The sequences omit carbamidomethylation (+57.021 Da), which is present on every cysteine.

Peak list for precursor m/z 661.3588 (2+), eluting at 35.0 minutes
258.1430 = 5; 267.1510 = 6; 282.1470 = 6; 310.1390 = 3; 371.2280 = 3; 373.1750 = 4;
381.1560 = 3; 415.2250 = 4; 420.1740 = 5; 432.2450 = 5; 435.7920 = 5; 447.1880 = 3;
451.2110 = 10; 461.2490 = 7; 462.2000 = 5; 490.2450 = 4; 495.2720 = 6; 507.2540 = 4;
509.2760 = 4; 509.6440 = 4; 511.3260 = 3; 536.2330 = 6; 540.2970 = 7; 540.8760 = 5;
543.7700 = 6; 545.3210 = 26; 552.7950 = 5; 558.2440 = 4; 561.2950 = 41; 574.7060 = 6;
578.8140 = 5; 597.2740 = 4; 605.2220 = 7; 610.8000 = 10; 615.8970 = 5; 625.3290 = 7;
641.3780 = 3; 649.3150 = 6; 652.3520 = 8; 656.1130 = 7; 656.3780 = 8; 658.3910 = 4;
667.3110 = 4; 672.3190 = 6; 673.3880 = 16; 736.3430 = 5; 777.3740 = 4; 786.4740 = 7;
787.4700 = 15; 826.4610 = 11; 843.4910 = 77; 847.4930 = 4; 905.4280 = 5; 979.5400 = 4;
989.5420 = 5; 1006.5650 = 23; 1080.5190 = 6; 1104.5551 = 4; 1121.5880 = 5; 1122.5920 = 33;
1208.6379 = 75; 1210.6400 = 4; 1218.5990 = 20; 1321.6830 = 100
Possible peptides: {"LSDYGLQLREK": "99%"}
Monoisotopic mass: 1320.7038 Da
Precursor mass error: -0.5 ppm
Explained intensity: 44%
Bond coverage: 7 of 10
Precursor neutral mass: 1320.703 Da
Order not fixed by the main ion series: L8-K11
Matched peaks: y2-18 (258.1430) | y3-17 (415.2250) | y8-17(2+) (495.2720) | b5 (536.2330) | y9-17(2+) (552.7950) | y9(2+) (561.2950) | b6 (649.3150) | parent-18(2+) (652.3520) | y5-17 (656.3780) | y5 (673.3880) | b7 (777.3740) | y6 (786.4740) | y7-17 (826.4610) | y7 (843.4910) | y8-17 (989.5420) | y8 (1006.5650) | y9-17 (1104.5551) | y9 (1121.5880) | y10 (1208.6379)

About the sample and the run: Peptides were produced with trypsin as the protease. Mass spectrometer used: timsTOF Pro.